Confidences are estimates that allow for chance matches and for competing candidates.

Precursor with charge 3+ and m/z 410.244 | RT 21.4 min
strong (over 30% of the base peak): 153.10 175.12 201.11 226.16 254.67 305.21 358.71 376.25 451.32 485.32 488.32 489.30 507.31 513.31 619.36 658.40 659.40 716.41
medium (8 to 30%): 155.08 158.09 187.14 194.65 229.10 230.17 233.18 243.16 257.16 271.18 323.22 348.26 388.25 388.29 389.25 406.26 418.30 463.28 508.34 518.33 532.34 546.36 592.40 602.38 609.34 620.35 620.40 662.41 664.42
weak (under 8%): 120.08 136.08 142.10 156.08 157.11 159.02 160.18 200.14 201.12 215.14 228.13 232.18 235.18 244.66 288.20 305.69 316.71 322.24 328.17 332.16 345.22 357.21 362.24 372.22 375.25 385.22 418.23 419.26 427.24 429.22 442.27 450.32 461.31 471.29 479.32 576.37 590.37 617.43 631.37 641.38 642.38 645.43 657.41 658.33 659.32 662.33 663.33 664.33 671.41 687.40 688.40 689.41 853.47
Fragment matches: 175.12 = y1 +R | 288.20 = y2 +I | 389.25 = y3 +T | 488.32 = y4 +V | 244.66 = y4^2 | 619.36 = y5 +M | 716.41 = y6 +P | 358.71 = y6^2 | 853.47 = y7 +H | 427.24 = y7^2 | 376.25 = b1 +(+304.21)-A | 513.31 = b2 +H | 257.16 = b2^2 | 305.69 = b3^2 +P | 157.11 = y1-18 | 158.09 = y1-17 | 271.18 = y2-17 | 372.22 = y3-17 | 471.29 = y4-17 | 418.23 = y7-18^2 | 348.26 = a1 | 485.32 = a2 | 328.17 = int. PMV | 332.16 = int. MVT | 429.22 = int. PMVT | 305.21 = whole tag
First choice: (+304.21)-AHPMVTIR
Confidence: 99%
PTMs: a TMTpro tag on the N-terminus | Chemical formula: C48[13C]7H94N14[15N]2O13S | Cleavages seen: 7 of 7 | Protein: Zinc finger ZZ-type and EF-hand domain-containing protein 1 (Zzef1, Q5SSH7) | Observed mass: 1227.710 Da | Termini: one end was not made by the enzyme | Residues whose order the peaks leave open: none

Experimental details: Species: Mus musculus. Sample details: extract: streptavidin-enriched biotinylated proteins; fraction: fraction 9. Digestion: trypsin. Frag. method: HCD.